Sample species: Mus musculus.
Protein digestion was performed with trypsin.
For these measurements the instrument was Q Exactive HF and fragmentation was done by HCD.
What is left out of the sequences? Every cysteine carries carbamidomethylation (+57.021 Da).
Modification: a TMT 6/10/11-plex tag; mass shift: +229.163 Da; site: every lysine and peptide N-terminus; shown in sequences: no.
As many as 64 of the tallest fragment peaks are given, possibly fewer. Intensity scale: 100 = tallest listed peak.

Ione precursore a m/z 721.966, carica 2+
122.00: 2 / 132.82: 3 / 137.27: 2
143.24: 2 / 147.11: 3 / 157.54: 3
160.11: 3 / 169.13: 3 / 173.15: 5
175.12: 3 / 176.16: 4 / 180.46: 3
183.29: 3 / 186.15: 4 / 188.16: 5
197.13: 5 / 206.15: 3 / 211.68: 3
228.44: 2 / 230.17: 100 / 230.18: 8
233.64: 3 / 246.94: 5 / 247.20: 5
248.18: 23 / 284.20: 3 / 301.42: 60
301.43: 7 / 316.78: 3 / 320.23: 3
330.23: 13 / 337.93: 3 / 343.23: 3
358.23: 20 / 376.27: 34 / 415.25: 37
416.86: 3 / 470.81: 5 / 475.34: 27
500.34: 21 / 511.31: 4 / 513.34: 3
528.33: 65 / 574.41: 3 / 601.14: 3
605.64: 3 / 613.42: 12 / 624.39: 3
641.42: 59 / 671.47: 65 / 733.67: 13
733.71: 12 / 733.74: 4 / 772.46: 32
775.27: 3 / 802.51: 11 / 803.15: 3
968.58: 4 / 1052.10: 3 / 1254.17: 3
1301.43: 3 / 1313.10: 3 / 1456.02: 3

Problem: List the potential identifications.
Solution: QGLLMPVVK (0.99)

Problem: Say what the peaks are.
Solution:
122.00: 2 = ? / 132.82: 3 = ? / 137.27: 2 = ?
143.24: 2 = ? / 147.11: 3 = ? / 157.54: 3 = ?
160.11: 3 = ? / 169.13: 3 = int PV-28 / 173.15: 5 = ?
175.12: 3 = ? / 176.16: 4 = ? / 180.46: 3 = ?
183.29: 3 = ? / 186.15: 4 = ? / 188.16: 5 = ?
197.13: 5 = int PV / 206.15: 3 = ? / 211.68: 3 = ?
228.44: 2 = ? / 230.17: 100 = whole tag / 230.18: 8 = ?
233.64: 3 = ? / 246.94: 5 = ? / 247.20: 5 = ?
248.18: 23 = ? / 284.20: 3 = int GLL / 301.42: 60 = ?
301.43: 7 = ? / 316.78: 3 = ? / 320.23: 3 = ?
330.23: 13 = a1 / 337.93: 3 = ? / 343.23: 3 = ?
358.23: 20 = b1 / 376.27: 34 = y1 / 415.25: 37 = b2
416.86: 3 = ? / 470.81: 5 = ? / 475.34: 27 = y2
500.34: 21 = a3 / 511.31: 4 = b3-17 / 513.34: 3 = ?
528.33: 65 = b3 / 574.41: 3 = y3 / 601.14: 3 = ?
605.64: 3 = ? / 613.42: 12 = a4 / 624.39: 3 = b4-17
641.42: 59 = b4 / 671.47: 65 = y4 / 733.67: 13 = ?
733.71: 12 = ? / 733.74: 4 = ? / 772.46: 32 = b5
775.27: 3 = ? / 802.51: 11 = y5 / 803.15: 3 = ?
968.58: 4 = b7 / 1052.10: 3 = ? / 1254.17: 3 = ?
1301.43: 3 = ? / 1313.10: 3 = ? / 1456.02: 3 = ?

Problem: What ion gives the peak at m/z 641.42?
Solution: Peak m/z 641.42 -> b4: the first 4 residues (QGLL), charge 1+.

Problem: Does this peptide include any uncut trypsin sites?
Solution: Missed sites: 0.

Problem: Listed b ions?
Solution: b1, b2, b3, b4, b5 and b7.

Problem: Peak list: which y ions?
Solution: y1, y2, y3, y4 and y5.